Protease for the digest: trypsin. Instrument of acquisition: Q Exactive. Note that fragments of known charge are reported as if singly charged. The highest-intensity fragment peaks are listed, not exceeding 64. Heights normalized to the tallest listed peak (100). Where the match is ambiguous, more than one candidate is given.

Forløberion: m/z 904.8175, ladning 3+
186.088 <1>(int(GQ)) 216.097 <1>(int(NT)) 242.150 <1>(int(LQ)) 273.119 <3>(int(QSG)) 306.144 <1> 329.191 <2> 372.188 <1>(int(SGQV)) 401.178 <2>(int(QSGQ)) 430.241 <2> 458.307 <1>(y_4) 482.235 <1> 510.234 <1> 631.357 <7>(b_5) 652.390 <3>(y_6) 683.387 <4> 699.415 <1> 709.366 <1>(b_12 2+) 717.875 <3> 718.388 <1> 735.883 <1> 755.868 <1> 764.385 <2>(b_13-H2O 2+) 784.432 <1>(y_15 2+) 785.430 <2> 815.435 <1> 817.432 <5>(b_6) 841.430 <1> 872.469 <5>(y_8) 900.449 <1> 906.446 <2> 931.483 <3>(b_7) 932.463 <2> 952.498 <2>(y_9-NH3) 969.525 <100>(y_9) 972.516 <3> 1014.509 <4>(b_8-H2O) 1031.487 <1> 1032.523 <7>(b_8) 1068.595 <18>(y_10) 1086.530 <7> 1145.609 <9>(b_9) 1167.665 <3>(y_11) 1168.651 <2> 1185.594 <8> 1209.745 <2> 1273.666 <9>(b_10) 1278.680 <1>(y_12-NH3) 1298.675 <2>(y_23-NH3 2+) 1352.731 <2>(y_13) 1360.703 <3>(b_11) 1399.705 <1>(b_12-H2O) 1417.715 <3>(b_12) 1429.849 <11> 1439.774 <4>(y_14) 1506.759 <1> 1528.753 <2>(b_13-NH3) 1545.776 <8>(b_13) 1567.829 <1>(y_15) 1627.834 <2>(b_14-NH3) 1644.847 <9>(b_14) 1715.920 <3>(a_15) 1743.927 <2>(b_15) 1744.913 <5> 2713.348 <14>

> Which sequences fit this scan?
VRDFIWNTLQSGQVVPGYGHAVLR
Confidence: 0.99

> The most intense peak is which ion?
m/z 969.525 is labelled y_9, which refers to the last 9 residues (PGYGHAVLR), charge 1+.

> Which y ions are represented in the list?
y4, y6, y8, y9, y10, y11, y13, y14 and y15.

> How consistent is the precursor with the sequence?
From the calculated m/z, 904.8171, an error of +0.4 ppm follows.

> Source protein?
Citrate synthase (NEMVEDRAFT_v1g82156, A7RI62), residues 296 to 319.